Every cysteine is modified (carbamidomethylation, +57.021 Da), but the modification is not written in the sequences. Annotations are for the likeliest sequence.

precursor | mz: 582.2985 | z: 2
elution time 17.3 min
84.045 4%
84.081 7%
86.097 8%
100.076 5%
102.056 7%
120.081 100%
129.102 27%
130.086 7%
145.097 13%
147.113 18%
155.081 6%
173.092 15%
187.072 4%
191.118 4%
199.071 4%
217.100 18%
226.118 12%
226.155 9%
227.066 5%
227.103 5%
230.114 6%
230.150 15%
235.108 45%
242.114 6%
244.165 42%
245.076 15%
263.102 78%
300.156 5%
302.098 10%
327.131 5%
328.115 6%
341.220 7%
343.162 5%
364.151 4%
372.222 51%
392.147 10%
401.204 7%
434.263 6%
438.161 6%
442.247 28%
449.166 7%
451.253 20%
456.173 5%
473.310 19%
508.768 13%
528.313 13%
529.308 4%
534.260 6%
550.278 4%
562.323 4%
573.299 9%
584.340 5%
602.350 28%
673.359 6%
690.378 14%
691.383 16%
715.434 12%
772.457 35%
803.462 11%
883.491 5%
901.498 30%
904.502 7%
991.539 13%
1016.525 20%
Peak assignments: F immonium 120.08; b2 263.10; a2 235.11; y2 244.17; y7 772.46; y8 901.50; y5 602.35; y8-H2O^2 442.25; y1-H2O 129.10; y9 1016.53; y8^2 451.25; y4 473.31; y1 147.11; internal TK 230.15; internal DE 245.08; y9^2 508.77; y6 715.43; b3 392.15; internal DEG 302.10; y2-H2O 226.16; parent-H2O^2 573.30; L/I immonium 86.10; K-NH3 immonium 84.08; E immonium 102.06; internal GLET 401.20; y1-NH3 130.09; b4 449.17; y5-H2O 584.34; internal DE-H2O 227.07; y8-H2O 883.49; internal EGL 300.16; internal EG 187.07; E-H2O immonium 84.05; a3 364.15
Leading candidate: FDEGLETKPK
Chance of being right: 99%
Also possible: nothing close
Modified residues: none | Molecular formula: C52H82N12O18 | Calculated monoisotopic mass: 1162.5870 Da | Mass error: -3.9 ppm | Precursor neutral mass: 1162.582 Da | Order not shown by the fragments: T7-K8

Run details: The biological source of the sample is Psylliodes chrysocephalus. The sample: material: whole body, adult females (pool of 4). Digestion: trypsin. Data were collected with HCD fragmentation on Q Exactive.